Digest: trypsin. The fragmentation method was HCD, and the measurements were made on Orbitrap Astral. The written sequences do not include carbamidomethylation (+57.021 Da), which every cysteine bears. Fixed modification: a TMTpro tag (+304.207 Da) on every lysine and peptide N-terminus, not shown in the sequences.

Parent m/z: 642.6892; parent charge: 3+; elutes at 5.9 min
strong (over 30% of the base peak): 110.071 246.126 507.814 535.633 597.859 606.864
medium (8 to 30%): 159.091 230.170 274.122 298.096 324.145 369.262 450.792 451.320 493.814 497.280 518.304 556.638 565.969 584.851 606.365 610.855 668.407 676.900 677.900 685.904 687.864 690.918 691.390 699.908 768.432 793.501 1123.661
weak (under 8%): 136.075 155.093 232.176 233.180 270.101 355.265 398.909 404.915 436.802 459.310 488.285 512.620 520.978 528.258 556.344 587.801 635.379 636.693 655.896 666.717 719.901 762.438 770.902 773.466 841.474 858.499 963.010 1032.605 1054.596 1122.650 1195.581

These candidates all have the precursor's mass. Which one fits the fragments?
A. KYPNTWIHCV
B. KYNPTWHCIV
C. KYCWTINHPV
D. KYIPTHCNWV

Option B. Count the b and y ions that match: 6 for A, 8 for B, 2 for C and 2 for D.

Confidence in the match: firm
Ion assignments: [(110.07, "H immonium"), (136.08, "Y immonium"), (159.09, "W immonium"), (246.13, "internal-CI-CO"), (270.10, "internal-HC-CO"), (274.12, "internal-CI"), (298.10, "internal-HC"), (324.15, "internal-WH"), (369.26, "b1++"), (450.79, "b2++"), (507.81, "b3++"), (528.26, "y4+"), (556.34, "b4++"), (597.86, "b5-H2O++"), (606.86, "b5++"), (636.69, "precursor-H2O+++"), (691.39, "b6-NH3++"), (699.91, "b6++"), (768.43, "b7++")]